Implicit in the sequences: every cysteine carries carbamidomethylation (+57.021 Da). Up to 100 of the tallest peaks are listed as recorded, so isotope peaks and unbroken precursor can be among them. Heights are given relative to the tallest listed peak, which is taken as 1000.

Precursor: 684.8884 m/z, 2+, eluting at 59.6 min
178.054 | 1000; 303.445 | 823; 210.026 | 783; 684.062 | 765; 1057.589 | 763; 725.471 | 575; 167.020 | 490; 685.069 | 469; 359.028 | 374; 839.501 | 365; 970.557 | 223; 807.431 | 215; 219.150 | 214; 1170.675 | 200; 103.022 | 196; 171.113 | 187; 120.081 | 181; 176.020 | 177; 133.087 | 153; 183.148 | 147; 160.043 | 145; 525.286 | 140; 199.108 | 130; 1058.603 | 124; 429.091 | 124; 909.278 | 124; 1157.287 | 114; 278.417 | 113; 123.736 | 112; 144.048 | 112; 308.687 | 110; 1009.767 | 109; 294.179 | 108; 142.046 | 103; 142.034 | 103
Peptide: TPISMNPQVIIR (confidence 90%)
Mods: none
Formula: C60H105N17O17S
Calculated mass: 1367.7595 Da
Precursor error: +2.0 ppm
Intensity explained: 22%
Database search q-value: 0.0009
Source protein: Uncharacterized protein, isoform A (Dvir\GJ17920, B4MDX0)
Residues: 419-430
Species: Drosophila virilis
Residues whose order the peaks leave open: T1-P2, M5-N6, P7-R12
Marked peaks:
- y6, 725.471
- y8, 970.557
- y9, 1057.589
- y10, 1170.675
- b2, 199.108
- b3-18, 294.179
- a2, 171.113

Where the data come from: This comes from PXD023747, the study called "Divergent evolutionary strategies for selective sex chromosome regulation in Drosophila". Organism(s): Drosophila virilis. Experimental condition: treatment: FLAG-only control pull-down; extract: anti-FLAG affinity purification, on-bead tryptic digest. Proteins were subjected to digestion with trypsin. The measurements used Q Exactive HF as the mass spectrometer and HCD for fragmentation.